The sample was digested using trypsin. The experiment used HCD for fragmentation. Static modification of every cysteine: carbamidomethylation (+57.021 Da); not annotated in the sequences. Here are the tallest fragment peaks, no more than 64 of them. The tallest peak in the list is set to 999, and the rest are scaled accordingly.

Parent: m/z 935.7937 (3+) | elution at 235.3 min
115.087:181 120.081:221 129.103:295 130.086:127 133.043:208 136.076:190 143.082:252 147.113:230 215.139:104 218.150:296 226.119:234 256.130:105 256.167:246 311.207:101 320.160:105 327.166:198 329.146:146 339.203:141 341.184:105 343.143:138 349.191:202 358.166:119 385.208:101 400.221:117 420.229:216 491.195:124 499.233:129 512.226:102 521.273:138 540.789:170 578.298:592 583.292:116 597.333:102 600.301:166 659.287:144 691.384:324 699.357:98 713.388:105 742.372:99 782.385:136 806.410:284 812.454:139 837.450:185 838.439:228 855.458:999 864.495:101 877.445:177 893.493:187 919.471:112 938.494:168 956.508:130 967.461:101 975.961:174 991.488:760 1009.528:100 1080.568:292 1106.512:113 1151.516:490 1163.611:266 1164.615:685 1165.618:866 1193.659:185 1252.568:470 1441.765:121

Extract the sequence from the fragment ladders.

Precursor record: m/z 935.7937 | charge 3+ | neutral mass 2804.359 Da.

y series, read from the C-terminus, beginning at water plus a proton (19.018):
y1 147.113: +128.095 = K
y2 218.150: +71.037 = A
y3 349.191: +131.041 = M
y4 420.229: +71.038 = A
y5 521.273: +101.044 = T
y6 578.298: +57.025 = G
y7 691.384: +113.086 = L/I
y8 806.410: +115.026 = D
y9 877.445: +71.035 = A
y ion 991.488: +114.043 = a mass that would fit N, or G + G
y ion 1151.516: +160.028 = C(+57.02)
y ion 1252.568: +101.052 = T
Remaining mass between the last y ion and MH+: 1552.80 = an unassigned stretch

b ions read from the N-terminal end; the starting point is a proton (1.007):
b ion 143.082: +142.075 = a mass that would fit A + A
b ion 256.167: +113.085 = L/I
b ion 385.208: +129.041 = E
b ion 742.372: +357.164 = an unassigned stretch
b ion 855.458: +113.086 = L/I
b ion 1009.528: +154.070 = a gap, perhaps G + P
b ion 1080.568: +71.040 = A
b ion 1193.659: +113.091 = L/I

The complement of y 1252.568 lies 360.15 from b 1193.659: an unassigned stretch

These singly charged ions give only part of the sequence: [142.075]LE[357.164]L[154.070]AL[360.15]TC[114.043]ADLGTAMAK. Leu and Ile weigh the same, so both are written L.

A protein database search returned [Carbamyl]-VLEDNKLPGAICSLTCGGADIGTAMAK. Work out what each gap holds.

142.075 Da is [Carbamyl]-V, whose residues add up to 142.074.
357.164 Da is DNK, whose residues add up to 357.165.
154.070 Da is PG, whose residues add up to 154.074.
360.15 Da is C[Carbamidomethyl]SL, whose residues add up to 360.147.
114.043 Da is GG, whose residues add up to 114.043.
Peptide mass: 2804.351 Da (calculated).

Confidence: very strong
Assignments:
147.113	y1+
218.150	y2+
349.191	y3+
420.229	y4+
521.273	y5+
578.298	y6+
691.384	y7+
806.410	y8+
877.445	y9+
991.488	y11+
1151.516	y12+
1252.568	y13+
975.961	y20++
143.082	b1+
256.167	b2+
385.208	b3+
742.372	b6+
855.458	b7+
1009.528	b9+
1080.568	b10+
540.789	b10++
1193.659	b11+
597.333	b11++
129.103	y1-H2O+
130.086	y1-NH3+
837.450	b7-H2O+
838.439	b7-NH3+
115.087	a1+
215.139	LT internal
226.119	PGA internal
339.203	LPGA internal
499.233	PGAIC internal
133.043	imm. C(cam)